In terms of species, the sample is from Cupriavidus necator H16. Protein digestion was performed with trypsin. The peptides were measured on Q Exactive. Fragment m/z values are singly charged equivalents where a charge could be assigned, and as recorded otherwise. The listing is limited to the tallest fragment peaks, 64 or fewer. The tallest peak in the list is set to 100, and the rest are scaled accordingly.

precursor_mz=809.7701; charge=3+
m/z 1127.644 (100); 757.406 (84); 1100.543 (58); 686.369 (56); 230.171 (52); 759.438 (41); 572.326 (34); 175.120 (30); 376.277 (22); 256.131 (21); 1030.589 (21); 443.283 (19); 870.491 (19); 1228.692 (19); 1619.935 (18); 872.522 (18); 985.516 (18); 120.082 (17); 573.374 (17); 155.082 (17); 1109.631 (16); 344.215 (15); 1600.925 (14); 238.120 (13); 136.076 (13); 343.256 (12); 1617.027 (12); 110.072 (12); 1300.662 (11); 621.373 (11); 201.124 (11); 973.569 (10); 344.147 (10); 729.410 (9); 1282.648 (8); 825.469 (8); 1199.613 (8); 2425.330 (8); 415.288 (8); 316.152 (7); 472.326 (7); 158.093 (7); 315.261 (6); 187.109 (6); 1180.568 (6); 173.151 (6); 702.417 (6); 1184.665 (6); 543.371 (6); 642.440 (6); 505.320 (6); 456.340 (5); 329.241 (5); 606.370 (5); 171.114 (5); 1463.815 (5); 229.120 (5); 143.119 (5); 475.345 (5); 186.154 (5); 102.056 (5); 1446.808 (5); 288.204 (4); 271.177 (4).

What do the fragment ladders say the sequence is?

The 3+ precursor ion, m/z 809.7701, has neutral mass 2426.288 Da.

y series read C-terminus first; origin at water plus a proton (19.018):
y1 175.120: +156.102 = R
y2 288.204: +113.084 = L/I
y4 472.326: +184.122 = a mass that would fit A + L/I
y5 573.374: +101.048 = T
y6 702.417: +129.043 = E
y7 759.438: +57.021 = G
y8 872.522: +113.084 = L/I
y9 973.569: +101.047 = T
y10 1030.589: +57.020 = G
y11 1127.644: +97.055 = P
y12 1228.692: +101.048 = T
MH+ exceeds the last y ion by 1198.60, corresponding to unidentified residues

Series: b; read from: N-terminus; start: a proton (1.007):
b1 344.215: +343.208 = N with the terminal +229.16
b2 443.283: +99.068 = V
b3 572.326: +129.043 = E
b4 686.369: +114.043 = N
b5 757.406: +71.037 = A
b6 870.491: +113.085 = L/I
b7 985.516: +115.025 = D
b8 1100.543: +115.027 = D
b9 1199.613: +99.070 = V
b10 1300.662: +101.049 = T

Reading, N- to C-terminus: [TMT6plex]-NVENALDDVTPGTLGET{184.122}LR (unresolved stretches are given as masses). I and L are not distinguished.

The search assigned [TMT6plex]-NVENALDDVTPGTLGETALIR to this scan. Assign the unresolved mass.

AL weighs 184.121, for the gap of 184.122.
The peptide's calculated mass is 2426.286 Da.

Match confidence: near certain
Peaks accounted for:
102.056  imm(E)
143.119  int(LG-CO)
155.082  int(PG)
158.093  y1-NH3
171.114  int(LG)
175.120  y1
201.124  int(VT)
229.120  int(VE)
230.171  tag ion
238.120  int(TPG-H2O)
256.131  int(TPG)
271.177  y2-NH3
288.204  y2
316.152  int(DVT)
344.147  int(LDD)
344.215  b1
415.288  a2
443.283  b2
472.326  y4
572.326  b3
573.374  y5
686.369  b4
702.417  y6
729.410  a5
757.406  b5
759.438  y7
870.491  b6
872.522  y8
973.569  y9
985.516  b7
1030.589  y10
1100.543  b8
1109.631  y11-H2O
1127.644  y11
1199.613  b9
1228.692  y12
1282.648  b10-H2O
1300.662  b10